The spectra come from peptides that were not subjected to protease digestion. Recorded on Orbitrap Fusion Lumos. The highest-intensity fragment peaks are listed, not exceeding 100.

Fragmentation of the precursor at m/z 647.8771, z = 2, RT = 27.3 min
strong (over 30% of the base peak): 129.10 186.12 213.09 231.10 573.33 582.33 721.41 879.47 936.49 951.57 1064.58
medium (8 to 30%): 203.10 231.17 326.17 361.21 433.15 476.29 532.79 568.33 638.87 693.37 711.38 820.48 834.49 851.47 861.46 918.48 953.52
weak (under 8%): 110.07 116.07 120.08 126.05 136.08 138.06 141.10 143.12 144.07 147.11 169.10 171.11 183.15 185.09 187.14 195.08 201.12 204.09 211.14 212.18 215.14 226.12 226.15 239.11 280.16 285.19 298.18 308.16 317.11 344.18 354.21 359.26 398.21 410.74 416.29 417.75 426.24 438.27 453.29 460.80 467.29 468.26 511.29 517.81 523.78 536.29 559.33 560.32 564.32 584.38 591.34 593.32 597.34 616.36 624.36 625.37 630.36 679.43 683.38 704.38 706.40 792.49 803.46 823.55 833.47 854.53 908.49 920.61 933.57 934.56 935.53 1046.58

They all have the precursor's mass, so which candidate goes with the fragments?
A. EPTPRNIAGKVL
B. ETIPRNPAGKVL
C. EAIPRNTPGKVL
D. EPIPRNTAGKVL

ETIPRNPAGKVL, candidate B. b and y ions matched in the spectrum: 8 for A, 15 for B, 8 for C and 8 for D.

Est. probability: 99%
Fragment ions: {"141.10": "int(PA-CO)", "169.10": "int(PA)", "183.15": "int(IP-CO)", "186.12": "int(GK)", "187.14": "int(TI-CO)", "203.10": "a2", "211.14": "int(IP)", "213.09": "b2-H2O", "215.14": "int(TI)", "226.12": "int(PAG)", "231.10": "b2", "231.17": "y2", "285.19": "int(GKV)", "326.17": "b3-H2O", "344.18": "b3", "354.21": "int(PAGK)", "359.26": "y3", "416.29": "y4", "476.29": "y9++", "532.79": "b10++", "536.29": "int(PRNPA)", "573.33": "b11-H2O++", "582.33": "b11++", "584.38": "y6", "593.32": "int(PRNPAG)", "597.34": "b5", "638.87": "precursor-H2O++", "683.38": "a6", "693.37": "b6-H2O", "711.38": "b6", "851.47": "a8", "861.46": "b8-H2O", "879.47": "b8", "908.49": "a9", "918.48": "b9-H2O", "936.49": "b9", "951.57": "y9", "1046.58": "b10-H2O", "1064.58": "b10"}